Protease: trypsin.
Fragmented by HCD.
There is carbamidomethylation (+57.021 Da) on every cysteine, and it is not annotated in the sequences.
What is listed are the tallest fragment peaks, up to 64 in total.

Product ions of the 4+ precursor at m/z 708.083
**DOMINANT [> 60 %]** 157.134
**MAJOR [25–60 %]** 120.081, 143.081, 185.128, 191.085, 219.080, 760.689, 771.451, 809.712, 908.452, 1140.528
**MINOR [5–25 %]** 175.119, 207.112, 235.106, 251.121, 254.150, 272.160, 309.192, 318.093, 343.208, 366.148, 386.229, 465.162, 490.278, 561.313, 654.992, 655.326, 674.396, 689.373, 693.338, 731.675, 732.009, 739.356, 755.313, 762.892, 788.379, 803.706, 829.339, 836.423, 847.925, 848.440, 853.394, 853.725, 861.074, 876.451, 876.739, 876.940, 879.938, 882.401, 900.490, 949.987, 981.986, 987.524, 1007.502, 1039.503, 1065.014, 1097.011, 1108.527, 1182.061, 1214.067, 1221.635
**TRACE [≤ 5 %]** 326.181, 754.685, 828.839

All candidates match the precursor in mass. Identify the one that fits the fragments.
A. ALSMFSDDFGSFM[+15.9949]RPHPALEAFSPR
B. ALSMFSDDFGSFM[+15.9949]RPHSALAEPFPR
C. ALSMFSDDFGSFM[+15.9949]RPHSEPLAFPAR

The peptide is ALSMFSDDFGSFM[+15.9949]RPHSEPLAFPAR (C).

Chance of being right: 99%
Ion assignments: 120.081 = imm. F, 157.134 = a2, 175.119 = y1, 185.128 = b2, 191.085 = int. SM-CO, 207.112 = int. FS-CO, 219.080 = int. SM, 235.106 = int. FS, 254.150 = b3-H2O, 272.160 = b3, 318.093 = int. SDD, 326.181 = y3-NH3, 343.208 = y3, 366.148 = int. SMF, 386.229 = y7 2+, 465.162 = int. FSDD, 490.278 = y4, 561.313 = y5, 654.992 = y17 3+, 655.326 = y17 3+ isotope, 674.396 = y6, 689.373 = y12 2+, 693.338 = y18 3+, 731.675 = y19 3+, 732.009 = y19 3+ isotope, 760.689 = y20 3+, 762.892 = y13 2+, 771.451 = y7, 809.712 = y21 3+, 836.423 = y14 2+, 853.394 = y22 3+, 853.725 = y22 3+ isotope, 876.451 = y16-CH4SO 2+, 879.938 = y15 2+, 882.401 = y23 3+, 900.490 = y8, 908.452 = y16 2+, 949.987 = y17-CH4SO 2+, 981.986 = y17 2+, 987.524 = y9, 1007.502 = y18-CH4SO 2+, 1039.503 = y18 2+, 1065.014 = y19-CH4SO 2+, 1097.011 = y19 2+, 1108.527 = y20-CH4SO 2+, 1140.528 = y20 2+, 1182.061 = y21-CH4SO 2+, 1214.067 = y21 2+, 1221.635 = y11